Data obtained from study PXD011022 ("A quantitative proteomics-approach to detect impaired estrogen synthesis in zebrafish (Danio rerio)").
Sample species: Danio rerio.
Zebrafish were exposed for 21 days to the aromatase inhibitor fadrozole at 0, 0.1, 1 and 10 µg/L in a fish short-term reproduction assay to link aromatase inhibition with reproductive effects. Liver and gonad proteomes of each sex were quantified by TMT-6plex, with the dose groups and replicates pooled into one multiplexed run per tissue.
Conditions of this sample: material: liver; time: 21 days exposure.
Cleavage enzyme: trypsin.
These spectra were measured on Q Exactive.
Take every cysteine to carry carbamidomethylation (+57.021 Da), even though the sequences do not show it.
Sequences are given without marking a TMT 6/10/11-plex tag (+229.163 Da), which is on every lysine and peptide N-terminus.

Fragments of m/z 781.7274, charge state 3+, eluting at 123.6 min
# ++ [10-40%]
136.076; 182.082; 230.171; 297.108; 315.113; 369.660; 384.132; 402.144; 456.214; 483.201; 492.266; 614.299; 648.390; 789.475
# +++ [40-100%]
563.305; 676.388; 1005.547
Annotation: 182.082 = y(1); 297.108 = y(2); 492.266 = b(2); 563.305 = b(3); 676.388 = b(4); 789.475 = b(5); 1005.547 = b(7); 648.390 = a(4); 315.113 = int(PCG); 402.144 = int(PCGS); 614.299 = int(PCGSVI); 136.076 = immonium Y; 230.171 = tag ion
Peptide call: FDALLTDPFLPCGSVIADY 90%
Modifications: only the fixed ones; Calculated mass: 2342.1707 Da; Explained intensity: 84%; Bond coverage: 7 of 18; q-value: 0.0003; Protein: glucuronosyltransferase (ugt1ab, F1R1P2); Position in protein: 154-172; Measured neutral mass: 2342.160 Da